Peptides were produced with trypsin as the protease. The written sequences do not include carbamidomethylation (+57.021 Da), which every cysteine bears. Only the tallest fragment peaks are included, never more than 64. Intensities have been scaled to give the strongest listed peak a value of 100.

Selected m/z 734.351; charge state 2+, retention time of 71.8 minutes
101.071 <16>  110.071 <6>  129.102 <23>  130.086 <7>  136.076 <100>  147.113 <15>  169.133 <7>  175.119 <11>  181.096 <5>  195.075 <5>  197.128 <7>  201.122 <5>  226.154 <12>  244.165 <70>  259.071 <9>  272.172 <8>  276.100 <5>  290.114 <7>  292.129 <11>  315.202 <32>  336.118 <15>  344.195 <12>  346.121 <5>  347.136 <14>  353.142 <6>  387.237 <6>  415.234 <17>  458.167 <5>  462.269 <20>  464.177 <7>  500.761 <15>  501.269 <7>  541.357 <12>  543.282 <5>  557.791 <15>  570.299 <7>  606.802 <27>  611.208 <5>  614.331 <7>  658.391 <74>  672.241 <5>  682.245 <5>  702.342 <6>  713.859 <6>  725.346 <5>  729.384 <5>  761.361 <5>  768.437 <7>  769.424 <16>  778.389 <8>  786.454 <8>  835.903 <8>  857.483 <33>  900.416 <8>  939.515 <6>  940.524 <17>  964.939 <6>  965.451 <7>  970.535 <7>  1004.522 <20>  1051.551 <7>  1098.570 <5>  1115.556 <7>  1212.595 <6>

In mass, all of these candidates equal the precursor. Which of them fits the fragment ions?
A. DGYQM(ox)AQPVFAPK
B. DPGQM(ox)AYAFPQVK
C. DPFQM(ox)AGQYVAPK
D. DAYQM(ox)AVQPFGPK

The answer is A. The number of matched b and y ions is 12 for A, 1 for B, 3 for C and 2 for D.

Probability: 99%
Matched peaks:
imm(Q)	101.071
y1-H2O	129.102
y1-NH3	130.086
imm(Y)	136.076
y1	147.113
int(PV-CO)	169.133
int(PV)	197.128
y2-H2O	226.154
y2	244.165
int(QM(ox))	276.100
int(YQ)	292.129
y3	315.202
b3	336.118
int(PVF)	344.195
int(QM(ox)A)	347.136
int(PVFA)	415.234
y4	462.269
b4	464.177
b5	611.208
y6	658.391
b6	682.245
precursor-H2O(2+)	725.346
y7-NH3	769.424
y7	786.454
y8	857.483
y9-CH4SO	940.524
y9	1004.522
y10-NH3	1115.556